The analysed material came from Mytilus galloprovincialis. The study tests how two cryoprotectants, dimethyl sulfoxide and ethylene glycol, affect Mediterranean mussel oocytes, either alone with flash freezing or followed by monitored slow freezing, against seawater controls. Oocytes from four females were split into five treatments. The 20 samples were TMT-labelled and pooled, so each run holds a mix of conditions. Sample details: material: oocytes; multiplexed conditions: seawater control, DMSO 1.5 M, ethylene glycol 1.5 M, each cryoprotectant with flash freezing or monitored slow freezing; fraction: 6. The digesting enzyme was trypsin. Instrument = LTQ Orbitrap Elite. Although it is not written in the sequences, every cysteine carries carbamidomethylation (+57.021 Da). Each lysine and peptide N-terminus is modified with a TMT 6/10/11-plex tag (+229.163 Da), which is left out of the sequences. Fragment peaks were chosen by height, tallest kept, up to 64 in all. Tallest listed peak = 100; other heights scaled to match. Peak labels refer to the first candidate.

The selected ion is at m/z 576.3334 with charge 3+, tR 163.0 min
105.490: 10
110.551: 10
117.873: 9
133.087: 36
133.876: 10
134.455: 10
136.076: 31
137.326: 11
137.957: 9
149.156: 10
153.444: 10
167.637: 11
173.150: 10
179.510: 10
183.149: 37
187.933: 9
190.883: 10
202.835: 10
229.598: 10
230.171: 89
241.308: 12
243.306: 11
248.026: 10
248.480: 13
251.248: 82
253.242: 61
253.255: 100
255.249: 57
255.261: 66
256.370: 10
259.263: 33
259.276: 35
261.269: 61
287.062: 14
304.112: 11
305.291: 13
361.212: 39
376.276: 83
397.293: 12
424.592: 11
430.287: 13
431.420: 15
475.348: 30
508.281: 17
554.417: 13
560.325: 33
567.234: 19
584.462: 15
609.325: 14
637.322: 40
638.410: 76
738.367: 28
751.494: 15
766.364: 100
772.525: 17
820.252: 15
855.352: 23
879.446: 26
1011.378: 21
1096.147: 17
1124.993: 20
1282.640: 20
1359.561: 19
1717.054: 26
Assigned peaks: {"136.08": "immonium Y", "230.17": "intact tag", "361.21": "b1", "376.28": "y1", "475.35": "y2", "508.28": "b2", "609.33": "a3", "637.32": "b3", "638.41": "y3", "738.37": "a4", "751.49": "y4", "766.36": "b4", "879.45": "b5"}
Sequence: MFEEIPIYVK [0.99]
PTMs: only the fixed ones
Molecular formula: C77[13C]8H133N13[15N]2O20S
Calculated monoisotopic mass: 1725.9781 Da
Mass error: +0.2 ppm
Intensity explained: 34%
Bond coverage: 9 of 9
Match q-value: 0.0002
Protein match: Eukaryotic translation initiation factor 3 subunit H (MGAL_10B032148, A0A8B6CXE3)
Residues: 172-181